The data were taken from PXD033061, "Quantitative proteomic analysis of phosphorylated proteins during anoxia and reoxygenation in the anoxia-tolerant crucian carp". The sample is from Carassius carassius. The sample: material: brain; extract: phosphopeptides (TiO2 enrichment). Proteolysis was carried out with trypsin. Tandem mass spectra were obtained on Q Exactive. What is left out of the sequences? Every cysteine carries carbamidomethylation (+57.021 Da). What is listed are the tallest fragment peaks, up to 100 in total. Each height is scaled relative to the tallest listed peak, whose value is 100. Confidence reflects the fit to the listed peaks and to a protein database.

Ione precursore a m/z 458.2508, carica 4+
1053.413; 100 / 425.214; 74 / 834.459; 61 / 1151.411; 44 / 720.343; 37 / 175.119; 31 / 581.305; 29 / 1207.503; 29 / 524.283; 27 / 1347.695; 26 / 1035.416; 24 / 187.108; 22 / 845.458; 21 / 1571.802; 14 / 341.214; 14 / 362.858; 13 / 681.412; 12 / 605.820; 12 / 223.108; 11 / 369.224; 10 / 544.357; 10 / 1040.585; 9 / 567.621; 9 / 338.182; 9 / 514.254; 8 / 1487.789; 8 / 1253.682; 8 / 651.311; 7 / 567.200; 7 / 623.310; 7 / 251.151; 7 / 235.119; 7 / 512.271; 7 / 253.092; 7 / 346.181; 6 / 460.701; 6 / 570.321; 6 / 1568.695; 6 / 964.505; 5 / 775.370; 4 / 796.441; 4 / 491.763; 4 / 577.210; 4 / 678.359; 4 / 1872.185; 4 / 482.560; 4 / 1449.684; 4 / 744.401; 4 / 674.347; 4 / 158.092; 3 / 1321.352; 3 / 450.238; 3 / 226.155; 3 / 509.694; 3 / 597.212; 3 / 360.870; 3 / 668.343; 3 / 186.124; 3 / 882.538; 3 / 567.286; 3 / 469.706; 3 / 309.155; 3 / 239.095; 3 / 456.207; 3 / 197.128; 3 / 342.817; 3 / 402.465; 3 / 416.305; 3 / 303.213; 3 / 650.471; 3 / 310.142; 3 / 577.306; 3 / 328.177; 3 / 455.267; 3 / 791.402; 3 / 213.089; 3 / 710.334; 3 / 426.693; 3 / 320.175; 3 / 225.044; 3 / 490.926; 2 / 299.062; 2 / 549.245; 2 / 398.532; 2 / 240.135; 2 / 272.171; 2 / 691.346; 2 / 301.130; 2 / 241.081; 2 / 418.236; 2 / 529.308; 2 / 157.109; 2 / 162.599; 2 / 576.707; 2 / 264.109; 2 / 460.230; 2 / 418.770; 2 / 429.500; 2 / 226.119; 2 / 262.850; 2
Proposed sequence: DVKPHNVMIDHQLRK
Match probability: 0.90
Also possible: none found
Modified residues: none; Chemical formula: C79H132N26O22S; Mass error: +0.6 ppm; Share of listed intensity explained: 13%; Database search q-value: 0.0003; Observed mass: 1828.974 Da; Residues whose order the peaks leave open: D1-K3, P4-H5, R14-K15
Annotation: 303.21 y2, 416.31 y3, 544.36 y4, 681.41 y5, 341.21 y5^2, 796.44 y6, 455.27 y7^2, 1040.59 y8, 570.32 y9^2, 1253.68 y10, 1487.79 y12, 744.40 y12^2, 577.31 b5, 691.35 b6, 346.18 b6^2, 512.27 y8-NH3^2, 187.11 a2